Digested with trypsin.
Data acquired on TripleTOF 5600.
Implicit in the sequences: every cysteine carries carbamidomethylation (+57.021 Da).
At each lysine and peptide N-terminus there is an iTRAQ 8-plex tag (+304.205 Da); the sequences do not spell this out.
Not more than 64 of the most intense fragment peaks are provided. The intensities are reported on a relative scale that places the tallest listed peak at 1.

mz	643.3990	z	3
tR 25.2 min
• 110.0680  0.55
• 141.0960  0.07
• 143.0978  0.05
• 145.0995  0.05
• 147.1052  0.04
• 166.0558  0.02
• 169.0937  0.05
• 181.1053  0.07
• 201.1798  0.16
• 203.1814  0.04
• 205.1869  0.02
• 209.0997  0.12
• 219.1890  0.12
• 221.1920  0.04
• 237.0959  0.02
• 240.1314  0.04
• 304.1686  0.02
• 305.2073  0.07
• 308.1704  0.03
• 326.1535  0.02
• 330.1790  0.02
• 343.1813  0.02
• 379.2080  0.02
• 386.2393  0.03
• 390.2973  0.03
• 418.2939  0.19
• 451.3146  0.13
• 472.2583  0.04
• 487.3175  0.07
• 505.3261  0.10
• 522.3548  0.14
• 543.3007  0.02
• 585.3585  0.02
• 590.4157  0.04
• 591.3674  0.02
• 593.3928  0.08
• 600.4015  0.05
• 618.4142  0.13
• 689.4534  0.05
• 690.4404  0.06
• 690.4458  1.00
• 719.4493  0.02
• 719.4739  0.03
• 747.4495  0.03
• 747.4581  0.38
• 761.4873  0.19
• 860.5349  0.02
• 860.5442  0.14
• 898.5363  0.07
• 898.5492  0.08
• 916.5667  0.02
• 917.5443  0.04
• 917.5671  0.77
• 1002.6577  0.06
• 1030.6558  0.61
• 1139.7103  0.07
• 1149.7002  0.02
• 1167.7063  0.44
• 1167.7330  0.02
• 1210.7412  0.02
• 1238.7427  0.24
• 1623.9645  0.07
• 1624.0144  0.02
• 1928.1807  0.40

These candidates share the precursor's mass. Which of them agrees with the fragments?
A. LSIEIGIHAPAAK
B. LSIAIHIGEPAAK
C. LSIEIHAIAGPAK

A, which is LSIEIGIHAPAAK.

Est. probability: 99%
Peak assignments:
451.3146	y1
522.3548	y2
593.3928	y3
690.4458	y4
761.4873	y5
898.5363	y6
591.3674	y9++
418.2939	b1
505.3261	b2
618.4142	b3
747.4581	b4
860.5349	b5
917.5671	b6
1030.6558	b7
1167.7063	b8
1238.7427	b9
747.4495	y12-NH3++
487.3175	b2-H2O
600.4015	b3-H2O
1149.7002	b8-H2O
390.2973	a1
590.4157	a3
1002.6577	a7
1139.7103	a8
1210.7412	a9
1928.1807	precursor
308.1704	internal-GIH
379.2080	internal-GIHA